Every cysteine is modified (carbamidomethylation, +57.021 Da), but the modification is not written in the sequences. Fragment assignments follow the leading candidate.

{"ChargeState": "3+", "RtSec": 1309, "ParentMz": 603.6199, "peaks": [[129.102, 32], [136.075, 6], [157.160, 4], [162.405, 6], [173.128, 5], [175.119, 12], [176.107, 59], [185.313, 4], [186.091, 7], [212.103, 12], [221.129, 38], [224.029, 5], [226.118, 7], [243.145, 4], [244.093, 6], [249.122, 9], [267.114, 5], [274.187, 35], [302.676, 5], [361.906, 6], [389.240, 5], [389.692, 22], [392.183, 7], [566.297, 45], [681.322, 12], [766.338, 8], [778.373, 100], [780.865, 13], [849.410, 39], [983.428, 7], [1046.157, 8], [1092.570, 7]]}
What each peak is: y_6 = 778.373 | y_4 = 566.297 | y_7 = 849.410 | a_2 = 221.129 | y_2 = 274.187 | y_6++ = 389.692 | y_13++ = 780.865 | y_1 = 175.119 | internal PN = 212.103 | y_5 = 681.322 | b_2 = 249.122 | internal YEV = 392.183 | internal NE = 244.093 | immonium Y = 136.075 | internal NK = 243.145
Candidates, best first:
1) FTPNEENKAPDYEVR (firm, 99%)
Modifications: none
Chemical formula: C79H117N21O28
Monoisotopic mass: 1807.8377 Da
Bond coverage: 7 of 14
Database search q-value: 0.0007
Protein's organism: Salmo salar
Observed mass: 1807.838 Da
Residues whose order the peaks leave open: F1-T2, P3-K8, Y12-E13

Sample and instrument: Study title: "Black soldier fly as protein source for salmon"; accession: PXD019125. Organism of origin: Salmo salar. Recorded for this sample: material: skin mucus; time: 7 weeks of feeding. enzyme=trypsin. Acquisition details: instrument Q Exactive, fragmentation HCD.